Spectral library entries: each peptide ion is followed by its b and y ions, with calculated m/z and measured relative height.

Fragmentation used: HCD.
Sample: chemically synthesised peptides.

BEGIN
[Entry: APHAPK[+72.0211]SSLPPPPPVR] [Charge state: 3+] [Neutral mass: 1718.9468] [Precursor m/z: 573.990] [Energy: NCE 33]
Peak m/z;I;annotation
169.097;0.02;b2
175.119;0.12;y1
186.124;0.01;y3²⁺
234.650;0.07;y4²⁺
283.176;0.36;y5²⁺
306.156;0.08;b3
331.703;0.71;y6²⁺
337.685;0.06;b6²⁺
371.240;0.05;y3
377.193;0.22;b4
380.229;0.87;y7²⁺
381.201;0.02;b7²⁺
424.717;0.03;b8²⁺
468.293;0.25;y4
474.246;0.03;b5
481.259;0.01;b9²⁺
529.785;0.01;b10²⁺
565.346;0.85;y5
578.311;0.01;b11²⁺
662.398;0.95;y6
674.362;0.11;b6
675.364;0.04;b13²⁺
759.451;1.00;y7
761.394;0.06;b7
773.425;0.04;b15²⁺
848.426;0.18;b8
872.535;0.02;y8
961.510;0.32;b9
1046.599;0.01;y10
1058.563;0.01;b10
END

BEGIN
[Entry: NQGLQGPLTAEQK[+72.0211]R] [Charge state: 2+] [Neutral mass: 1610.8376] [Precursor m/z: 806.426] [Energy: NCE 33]
Peak m/z;I;annotation
175.119;0.13;y1
243.109;0.56;b2
300.130;0.50;b3
375.235;0.05;y2
413.214;0.13;b4
503.294;0.12;y3
507.783;0.04;y8²⁺
536.293;0.01;y9²⁺
541.273;0.03;b5
598.294;0.03;b6
600.323;0.01;y10²⁺
632.336;0.09;y4
703.373;0.19;y5
804.421;0.22;y6
917.505;0.04;y7
1014.558;0.48;y8
1071.579;1.00;y9
1199.638;0.51;y10
1312.722;0.09;y11
1369.743;0.30;y12
END

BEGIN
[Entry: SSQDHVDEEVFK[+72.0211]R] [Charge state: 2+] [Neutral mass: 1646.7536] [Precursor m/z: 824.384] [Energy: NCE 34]
Peak m/z;I;annotation
175.119;0.31;y1
375.235;0.10;y2
522.303;0.17;y3
555.216;0.34;b5
615.809;0.28;y9²⁺
621.372;0.14;y4
654.284;0.18;b6
750.414;0.15;y5
769.311;0.08;b7
780.868;0.09;y12²⁺
879.457;0.26;y6
898.354;0.06;b8
994.484;1.00;y7
1027.396;0.11;b9
1093.552;0.75;y8
1126.465;0.07;b10
1230.611;0.28;y9
1345.638;0.19;y10
END

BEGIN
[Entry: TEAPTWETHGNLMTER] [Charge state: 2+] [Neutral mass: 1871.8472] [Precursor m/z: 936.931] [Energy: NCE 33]
Peak m/z;I;annotation
175.119;0.72;y1
231.098;1.00;b2
302.135;0.50;b3
405.209;0.25;y3
536.250;0.16;y4
669.310;0.20;b12²⁺
687.317;0.25;y11²⁺
734.830;0.15;b13²⁺
763.377;0.22;y6
786.367;0.19;y13²⁺
820.398;0.82;y7
957.457;0.89;y8
1058.505;0.95;y9
1110.485;0.16;b10
1187.547;0.66;y10
1337.612;0.40;b12
1373.627;0.28;y11
END

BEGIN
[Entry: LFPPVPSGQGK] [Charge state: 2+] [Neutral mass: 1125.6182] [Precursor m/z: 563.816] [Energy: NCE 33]
Peak m/z;I;annotation
147.113;0.09;y1
204.134;0.03;y2
261.160;0.06;b2
287.153;0.03;y6²⁺
336.687;0.01;y7²⁺
385.214;0.06;y8²⁺
389.214;0.01;y4
433.740;1.00;y9²⁺
476.246;0.01;y5
573.299;0.39;y6
672.367;0.05;y7
769.420;0.20;y8
866.473;0.18;y9
END

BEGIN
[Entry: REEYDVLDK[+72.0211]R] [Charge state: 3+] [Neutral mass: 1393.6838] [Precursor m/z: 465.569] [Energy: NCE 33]
Peak m/z;I;annotation
175.119;0.18;y1
245.635;0.01;y3²⁺
286.151;0.03;b2
302.177;0.04;y4²⁺
375.235;0.66;y2
415.194;0.21;b3
490.262;0.46;y3
578.257;0.12;b4
603.346;0.40;y4
693.284;1.00;b5
702.414;0.13;y5
792.352;0.16;b6
817.441;0.04;y6
END

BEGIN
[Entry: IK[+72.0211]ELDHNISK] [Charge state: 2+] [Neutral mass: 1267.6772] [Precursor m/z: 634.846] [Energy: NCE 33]
Peak m/z;I;annotation
147.113;0.20;y1
234.145;0.37;y2
314.207;0.52;b2
347.229;0.07;y3
404.714;0.05;b6²⁺
413.725;0.02;y7²⁺
443.250;0.27;b3
461.272;0.18;y4
461.735;0.24;b7²⁺
478.246;0.02;y8²⁺
556.334;0.02;b4
578.304;0.62;y9²⁺
598.331;0.34;y5
671.361;0.05;b5
713.358;0.23;y6
808.420;0.11;b6
826.442;0.40;y7
922.463;0.35;b7
955.484;1.00;y8
1035.547;0.13;b8
1122.579;0.05;b9
1155.600;0.31;y9
END

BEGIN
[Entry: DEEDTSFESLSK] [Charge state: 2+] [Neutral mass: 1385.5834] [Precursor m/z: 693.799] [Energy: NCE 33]
Peak m/z;I;annotation
147.113;0.13;y1
234.145;0.37;y2
245.077;1.00;b2
347.229;0.15;y3
374.119;0.16;b3
434.261;0.42;y4
489.146;0.05;b4
563.304;0.26;y5
590.194;0.03;b5
710.372;0.28;y6
797.404;0.43;y7
898.452;0.34;y8
1013.479;0.41;y9
1142.521;0.34;y10
END

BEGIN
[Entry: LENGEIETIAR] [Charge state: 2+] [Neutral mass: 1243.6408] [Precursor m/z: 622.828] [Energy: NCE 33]
Peak m/z;I;annotation
175.119;0.47;y1
243.134;0.65;b2
246.156;0.18;y2
359.240;0.10;y3
460.288;0.49;y4
589.330;1.00;y5
702.414;0.73;y6
831.457;0.78;y7
888.479;0.56;y8
END

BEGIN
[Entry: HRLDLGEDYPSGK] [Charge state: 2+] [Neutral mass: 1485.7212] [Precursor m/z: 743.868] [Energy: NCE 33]
Peak m/z;I;annotation
147.113;0.09;y1
204.134;0.22;y2
291.166;0.11;y3
294.167;0.06;b2
388.219;0.62;y4
411.217;0.02;b7²⁺
468.730;0.25;b8²⁺
522.278;0.19;b4
550.262;0.07;b9²⁺
551.282;0.29;y5
598.788;0.03;b10²⁺
635.362;0.04;b5
642.304;0.02;b11²⁺
666.309;0.03;y6
692.384;0.02;b6
821.426;0.08;b7
852.373;0.04;y8
936.453;1.00;b8
965.457;0.06;y9
1080.484;0.01;y10
1099.517;0.50;b9
1193.568;0.05;y11
1283.601;0.04;b11
1340.623;0.04;b12
END

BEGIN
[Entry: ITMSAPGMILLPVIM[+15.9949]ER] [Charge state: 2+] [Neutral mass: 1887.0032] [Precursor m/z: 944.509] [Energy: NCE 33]
Peak m/z;I;annotation
175.119;0.32;y1
215.139;0.21;b2
304.162;0.04;y2
433.212;0.08;b4
451.197;0.05;y3
504.249;0.08;b5
564.281;0.04;y4
728.407;0.05;y13²⁺
760.402;0.90;y6
789.363;0.06;b8
873.486;0.32;y7
986.570;0.34;y8
1099.654;0.21;y9
1230.695;0.05;y10
1287.716;0.14;y11
1384.769;1.00;y12
1455.806;0.06;y13
1542.838;0.06;y14
END

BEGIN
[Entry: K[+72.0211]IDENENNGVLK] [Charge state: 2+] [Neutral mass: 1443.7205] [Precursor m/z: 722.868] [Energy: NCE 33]
Peak m/z;I;annotation
147.113;0.23;y1
260.197;0.15;y2
314.207;0.22;b2
416.287;0.09;y4
429.234;0.15;b3
444.233;0.03;y8²⁺
530.330;0.06;y5
644.373;0.11;y6
773.415;0.07;y7
887.458;0.17;y8
1016.501;0.13;y9
1131.528;1.00;y10
1244.612;0.12;y11
END

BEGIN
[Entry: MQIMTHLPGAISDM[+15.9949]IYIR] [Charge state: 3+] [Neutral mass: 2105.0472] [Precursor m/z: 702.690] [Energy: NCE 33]
Peak m/z;I;annotation
175.119;1.00;y1
260.106;0.83;b2
288.203;0.35;y2
373.190;0.12;b3
451.266;0.32;y3
564.350;0.23;y4
711.386;0.27;y5
742.337;0.15;b6
855.422;0.30;b7
913.445;0.52;y7
1026.529;0.17;y8
1251.640;0.92;y11
END

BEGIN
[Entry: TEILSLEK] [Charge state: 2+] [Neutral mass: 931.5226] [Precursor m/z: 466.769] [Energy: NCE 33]
Peak m/z;I;annotation
147.113;0.21;y1
231.098;1.00;b2
276.155;0.32;y2
295.181;0.02;y5²⁺
344.182;0.08;b3
389.239;0.21;y3
476.271;0.58;y4
589.356;0.59;y5
702.440;0.78;y6
831.482;0.15;y7
END